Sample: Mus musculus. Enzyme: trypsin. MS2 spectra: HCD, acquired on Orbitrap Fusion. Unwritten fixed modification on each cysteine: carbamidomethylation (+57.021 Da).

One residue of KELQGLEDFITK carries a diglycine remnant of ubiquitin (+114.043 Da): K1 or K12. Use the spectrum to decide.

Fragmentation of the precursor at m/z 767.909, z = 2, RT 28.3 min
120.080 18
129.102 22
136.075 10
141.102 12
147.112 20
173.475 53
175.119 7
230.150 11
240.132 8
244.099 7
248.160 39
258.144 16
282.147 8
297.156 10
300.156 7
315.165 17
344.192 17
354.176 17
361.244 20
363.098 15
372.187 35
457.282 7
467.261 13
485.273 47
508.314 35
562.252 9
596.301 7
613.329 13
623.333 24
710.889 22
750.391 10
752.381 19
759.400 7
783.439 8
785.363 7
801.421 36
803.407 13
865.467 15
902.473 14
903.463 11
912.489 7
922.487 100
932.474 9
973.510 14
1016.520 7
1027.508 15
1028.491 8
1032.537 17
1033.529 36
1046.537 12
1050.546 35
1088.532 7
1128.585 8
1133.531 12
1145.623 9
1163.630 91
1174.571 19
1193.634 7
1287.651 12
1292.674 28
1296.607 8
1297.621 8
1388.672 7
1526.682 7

The position is K1, as in K(+114.04)ELQGLEDFITK. Agreement with b3 at 485.273, y8 at 922.487 and y10 at 1163.630 is found for K1 but not for K12.

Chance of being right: 99%
Fragment ions:
- y1, 147.112
- y2, 248.160
- y3, 361.244
- y4, 508.314
- y5, 623.333
- y6, 752.381
- y7, 865.467
- y8, 922.487
- y9, 1050.546
- y10, 1163.630
- y11, 1292.674
- b2, 372.187
- b3, 485.273
- b4, 613.329
- b6, 783.439
- b7, 912.489
- b8, 1027.508
- b9, 1174.571
- b10, 1287.651
- y1-H2O, 129.102
- y2-H2O, 230.150
- y9-H2O, 1032.537
- y9-NH3, 1033.529
- y10-H2O, 1145.623
- b2-H2O, 354.176
- b3-H2O, 467.261
- b4-NH3, 596.301
- a2, 344.192
- a3, 457.282
- parent-NH3 2+, 759.400
- int(GLE-H2O), 282.147
- int(GLE), 300.156
- F immonium, 120.080